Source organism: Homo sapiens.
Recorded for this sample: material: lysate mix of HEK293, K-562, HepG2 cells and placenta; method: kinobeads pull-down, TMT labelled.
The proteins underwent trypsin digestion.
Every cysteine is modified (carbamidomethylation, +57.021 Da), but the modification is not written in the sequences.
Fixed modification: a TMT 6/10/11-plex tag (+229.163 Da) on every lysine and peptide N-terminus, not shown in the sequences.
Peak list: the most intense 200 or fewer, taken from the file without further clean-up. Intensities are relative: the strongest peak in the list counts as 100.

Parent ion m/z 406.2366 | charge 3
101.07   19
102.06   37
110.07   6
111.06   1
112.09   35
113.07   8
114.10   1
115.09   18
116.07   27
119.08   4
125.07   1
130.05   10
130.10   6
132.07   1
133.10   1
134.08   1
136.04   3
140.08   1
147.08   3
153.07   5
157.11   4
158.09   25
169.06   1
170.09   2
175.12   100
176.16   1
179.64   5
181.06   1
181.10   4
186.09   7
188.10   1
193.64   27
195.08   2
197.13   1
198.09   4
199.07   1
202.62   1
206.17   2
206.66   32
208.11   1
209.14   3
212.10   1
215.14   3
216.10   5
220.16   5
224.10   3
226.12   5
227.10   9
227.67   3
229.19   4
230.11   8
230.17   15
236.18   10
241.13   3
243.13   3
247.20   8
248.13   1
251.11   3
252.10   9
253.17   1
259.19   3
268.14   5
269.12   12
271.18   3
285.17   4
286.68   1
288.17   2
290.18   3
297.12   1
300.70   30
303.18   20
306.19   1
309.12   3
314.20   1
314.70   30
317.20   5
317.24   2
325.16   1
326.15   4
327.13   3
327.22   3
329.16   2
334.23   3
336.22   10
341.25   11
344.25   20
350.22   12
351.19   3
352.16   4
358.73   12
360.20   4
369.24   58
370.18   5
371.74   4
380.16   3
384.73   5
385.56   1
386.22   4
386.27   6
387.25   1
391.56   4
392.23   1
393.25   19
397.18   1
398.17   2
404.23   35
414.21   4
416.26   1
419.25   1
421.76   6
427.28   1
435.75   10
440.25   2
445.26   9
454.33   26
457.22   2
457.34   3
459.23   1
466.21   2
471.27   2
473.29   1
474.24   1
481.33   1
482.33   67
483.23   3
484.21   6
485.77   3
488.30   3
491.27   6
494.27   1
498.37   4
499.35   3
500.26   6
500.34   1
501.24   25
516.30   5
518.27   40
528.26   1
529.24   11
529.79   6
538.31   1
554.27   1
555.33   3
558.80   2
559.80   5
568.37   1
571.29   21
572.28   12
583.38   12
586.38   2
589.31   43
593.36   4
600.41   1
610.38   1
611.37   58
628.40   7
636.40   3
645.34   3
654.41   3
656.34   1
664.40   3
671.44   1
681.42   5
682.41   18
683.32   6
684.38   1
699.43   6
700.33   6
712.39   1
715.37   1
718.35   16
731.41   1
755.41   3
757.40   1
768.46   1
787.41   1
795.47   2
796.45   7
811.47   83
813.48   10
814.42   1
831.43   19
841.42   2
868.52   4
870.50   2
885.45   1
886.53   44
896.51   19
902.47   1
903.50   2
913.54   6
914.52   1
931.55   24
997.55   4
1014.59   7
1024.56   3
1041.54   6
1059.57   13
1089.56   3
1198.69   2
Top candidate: RLEANTQR (99%)
Modifications: only the fixed ones
Share of listed intensity explained: 50%
Backbone bonds with an ion: 7 of 7
Source protein: Ribosomal protein S6 kinase alpha-4 (RPS6KA4, O75676)
Residues: 445-452
Order not shown by the fragments: none
Fragment matches:
ion	m/z
Imm-Q	101.07
Imm-E	102.06
Imm-R-NH3	112.09
y1-H2O	157.11
y1-NH3	158.09
y1	175.12
internal-AN	186.09
internal-NT-CO	188.10
b1 2+	193.64
internal-NT-H2O	198.09
y3 2+	202.62
internal-TQ-H2O	212.10
internal-LE-CO	215.14
internal-NT	216.10
internal-TQ	230.11
tag ion	230.17
internal-LE	243.13
y2	303.18
b3-NH3 2+	306.19
b3 2+	314.70
b4 2+	350.22
y3-H2O	386.22
b1	386.27
y3	404.23
b2-NH3	482.33
b2	499.35
y4-H2O	500.26
y4-NH3	501.24
y4	518.27
y5-H2O	571.29
y5-NH3	572.28
y5	589.31
b3-H2O	610.38
b3-NH3	611.37
b3	628.40
a4	671.44
b4-H2O	681.42
b4-NH3	682.41
b4	699.43
y6-H2O	700.33
y6	718.35
b5-H2O	795.47
b5-NH3	796.45
b5	813.48
y7	831.43
a6	886.53
b6-H2O	896.51
b6	914.52